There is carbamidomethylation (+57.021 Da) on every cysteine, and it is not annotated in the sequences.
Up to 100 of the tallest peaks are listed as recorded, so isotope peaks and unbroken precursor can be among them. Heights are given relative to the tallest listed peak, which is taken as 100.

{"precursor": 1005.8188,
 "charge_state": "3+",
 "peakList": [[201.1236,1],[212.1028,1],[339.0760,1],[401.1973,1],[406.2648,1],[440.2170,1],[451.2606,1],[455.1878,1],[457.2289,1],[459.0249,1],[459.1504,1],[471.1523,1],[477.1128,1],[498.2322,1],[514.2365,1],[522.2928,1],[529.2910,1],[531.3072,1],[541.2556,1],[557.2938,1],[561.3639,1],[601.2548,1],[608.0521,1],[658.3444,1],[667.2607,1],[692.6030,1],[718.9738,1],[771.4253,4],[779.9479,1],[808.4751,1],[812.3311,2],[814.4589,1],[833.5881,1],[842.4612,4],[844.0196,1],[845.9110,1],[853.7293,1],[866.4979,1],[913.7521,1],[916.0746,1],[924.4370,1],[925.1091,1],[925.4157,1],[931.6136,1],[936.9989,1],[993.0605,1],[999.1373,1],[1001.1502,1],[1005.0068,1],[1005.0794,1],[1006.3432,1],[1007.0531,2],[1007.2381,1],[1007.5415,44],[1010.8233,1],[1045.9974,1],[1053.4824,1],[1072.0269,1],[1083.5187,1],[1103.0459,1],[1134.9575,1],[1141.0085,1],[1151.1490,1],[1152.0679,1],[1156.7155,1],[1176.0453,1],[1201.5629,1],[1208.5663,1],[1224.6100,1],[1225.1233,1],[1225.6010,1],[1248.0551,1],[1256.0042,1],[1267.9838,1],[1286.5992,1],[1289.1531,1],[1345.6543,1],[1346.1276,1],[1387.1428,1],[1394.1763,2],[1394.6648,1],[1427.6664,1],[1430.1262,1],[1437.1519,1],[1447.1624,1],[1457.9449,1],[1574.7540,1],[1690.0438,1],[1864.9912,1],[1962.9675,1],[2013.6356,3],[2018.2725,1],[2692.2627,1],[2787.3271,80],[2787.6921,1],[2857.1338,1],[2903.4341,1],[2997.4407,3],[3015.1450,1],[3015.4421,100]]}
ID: DIPNENELQFQIK[hydroxyisobutyryl]ECHLNADTVSSK
Confidence: doubtful, 30%
Also possible: none found
Fragment matches: 201.1236 a2+; 440.2170 b4+; 455.1878 int. PNEN; 812.3311 b7+; 925.4157 b8+; 1045.9974 y17++; 1053.4824 b9+; 1248.0551 b20++; 1345.6543 y22++; 1394.1763 y23++; 1574.7540 y13+; 1962.9675 y16+; 2787.3271 y23+; 3015.4421 precursor+

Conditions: Origin (species): Mus musculus. Conditions of this sample: material: kidney. Peptides were produced with trypsin as the protease. The peptides were measured on timsTOF Pro. Where isotope peaks gave a fragment's charge, it was converted to its singly charged m/z.